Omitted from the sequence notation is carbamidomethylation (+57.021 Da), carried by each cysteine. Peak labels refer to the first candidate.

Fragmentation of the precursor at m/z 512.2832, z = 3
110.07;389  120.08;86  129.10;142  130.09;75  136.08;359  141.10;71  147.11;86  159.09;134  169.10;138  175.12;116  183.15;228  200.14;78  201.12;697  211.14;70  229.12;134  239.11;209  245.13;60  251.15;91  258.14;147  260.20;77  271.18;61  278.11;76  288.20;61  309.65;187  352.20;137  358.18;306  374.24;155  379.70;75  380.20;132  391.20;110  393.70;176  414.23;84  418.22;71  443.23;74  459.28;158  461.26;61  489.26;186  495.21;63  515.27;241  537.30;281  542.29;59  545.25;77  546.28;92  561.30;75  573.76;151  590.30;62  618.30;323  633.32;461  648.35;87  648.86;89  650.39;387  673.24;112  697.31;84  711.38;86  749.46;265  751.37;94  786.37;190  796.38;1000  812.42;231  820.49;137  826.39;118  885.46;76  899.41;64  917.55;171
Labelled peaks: 110.07 (imm H), 129.10 (y1-H2O), 130.09 (y1-NH3), 136.08 (imm Y), 141.10 (internal-PA-CO), 147.11 (y1), 169.10 (internal-PA), 239.11 (b2), 245.13 (b4++), 251.15 (internal-HL), 260.20 (y2), 278.11 (internal-YN), 309.65 (b5++), 352.20 (b3), 358.18 (b6++), 374.24 (y3), 391.20 (internal-LYN), 393.70 (b7++), 443.23 (b8++), 459.28 (y8++), 461.26 (a4), 489.26 (b4), 537.30 (y4), 590.30 (a5), 618.30 (b5), 648.86 (y11++), 650.39 (y5), 749.46 (y6), 786.37 (b7), 820.49 (y7), 885.46 (b8), 917.55 (y8)
Top candidate: THLHEPAVLYNLK - very strong, 99%
PTMs: none
Chemical formula: C71H111N19O19
Mass error: -1.7 ppm
Backbone bonds with an ion: 11 of 12
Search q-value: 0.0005
Order not shown by the fragments: T1-H2

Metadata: organism=Rattus norvegicus. Sample conditions: material: decellularized polycaprolactone fiber reinforced biotube. Protease: trypsin. Fragmentation by HCD; spectra measured on Orbitrap Fusion.